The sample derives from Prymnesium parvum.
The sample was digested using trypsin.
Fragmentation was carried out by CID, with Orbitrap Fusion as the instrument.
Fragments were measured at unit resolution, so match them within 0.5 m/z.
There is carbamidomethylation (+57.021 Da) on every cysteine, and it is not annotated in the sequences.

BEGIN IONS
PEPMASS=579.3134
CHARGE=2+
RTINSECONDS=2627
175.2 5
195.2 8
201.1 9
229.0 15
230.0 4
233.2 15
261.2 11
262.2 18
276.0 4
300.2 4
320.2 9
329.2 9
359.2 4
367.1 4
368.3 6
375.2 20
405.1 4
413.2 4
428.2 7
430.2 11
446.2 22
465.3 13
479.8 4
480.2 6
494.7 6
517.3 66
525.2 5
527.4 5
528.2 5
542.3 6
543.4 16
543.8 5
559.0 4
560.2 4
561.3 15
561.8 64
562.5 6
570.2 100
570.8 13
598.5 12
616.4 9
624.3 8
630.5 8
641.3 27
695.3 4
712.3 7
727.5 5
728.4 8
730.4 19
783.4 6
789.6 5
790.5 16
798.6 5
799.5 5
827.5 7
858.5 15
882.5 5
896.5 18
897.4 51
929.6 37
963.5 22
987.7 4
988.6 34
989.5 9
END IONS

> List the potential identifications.
VEAQNVAALSR
Estimated confidence: 0.99

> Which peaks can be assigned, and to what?
175.2 y1, 201.1 a2, 229.0 b2, 262.2 y2, 300.2 b3, 375.2 y3, 430.2 y8++, 446.2 y4, 465.3 y9++, 517.3 y5, 525.2 b5-NH3, 542.3 b5, 570.2 prec-H2O++, 616.4 y6, 624.3 b6-NH3, 641.3 b6, 695.3 b7-NH3, 712.3 b7, 730.4 y7, 783.4 b8, 858.5 y8, 896.5 b9, 929.6 y9

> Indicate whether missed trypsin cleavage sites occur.
Count: 0.

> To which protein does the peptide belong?
Uncharacterized protein (AB1Y20_012737, A0AB34ILH2), residues 2804 to 2814; it is shared, with other genes numbering 1.